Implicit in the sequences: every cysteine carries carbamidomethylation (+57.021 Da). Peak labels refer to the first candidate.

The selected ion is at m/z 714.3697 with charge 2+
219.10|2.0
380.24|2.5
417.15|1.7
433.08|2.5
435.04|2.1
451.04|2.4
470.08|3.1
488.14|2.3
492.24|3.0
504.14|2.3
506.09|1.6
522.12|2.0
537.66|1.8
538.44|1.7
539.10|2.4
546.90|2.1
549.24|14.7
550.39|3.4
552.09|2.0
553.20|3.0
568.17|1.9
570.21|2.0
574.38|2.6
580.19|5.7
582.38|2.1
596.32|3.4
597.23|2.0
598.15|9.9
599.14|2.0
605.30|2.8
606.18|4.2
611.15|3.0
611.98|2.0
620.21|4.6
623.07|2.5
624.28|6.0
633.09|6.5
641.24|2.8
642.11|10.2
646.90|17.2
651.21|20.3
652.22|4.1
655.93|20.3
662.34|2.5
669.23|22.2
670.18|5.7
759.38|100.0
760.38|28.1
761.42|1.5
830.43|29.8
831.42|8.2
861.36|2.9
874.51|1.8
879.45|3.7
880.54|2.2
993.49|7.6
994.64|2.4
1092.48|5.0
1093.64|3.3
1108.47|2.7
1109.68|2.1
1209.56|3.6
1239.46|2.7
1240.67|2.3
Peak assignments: 219.10: b2; 380.24: y7++; 417.15: b4-H2O; 435.04: b4; 492.24: y4; 549.24: y5; 550.39: y5 13C; 570.21: a5; 580.19: b5-H2O; 598.15: b5; 599.14: b5 13C; 605.30: y11++; 641.24: a6; 646.90: b12-H2O++; 651.21: b6-H2O; 652.22: b6-H2O 13C; 655.93: b12++; 662.34: y6; 669.23: b6; 670.18: b6 13C; 759.38: y7; 760.38: y7 13C; 830.43: y8; 831.42: y8 13C; 861.36: b8-H2O; 879.45: b8; 880.54: b8 13C; 993.49: y9; 994.64: y9 13C; 1092.48: b10; 1093.64: b10 13C; 1108.47: y10; 1209.56: y11; 1239.46: b11
Best candidate: AFTDYAPLGRFAV [0.99]
Mods: none
Elemental formula: C68H98N16O18
Calculated monoisotopic mass: 1426.7245 Da
Matched intensity: 80%
Peptide ends: one end was not made by the enzyme
Stretches of unproven order: A1-F2

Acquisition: The specimen is from Schizosaccharomyces pombe OY26. Conditions of this sample: strain: oy26; material: whole cell lysate; extract: in-gel digest with GluC. Digestion protease: Glu-C. For these measurements the instrument was LTQ Orbitrap Elite and fragmentation was done by CID. The fragment scans are low resolution (about ±0.5 m/z).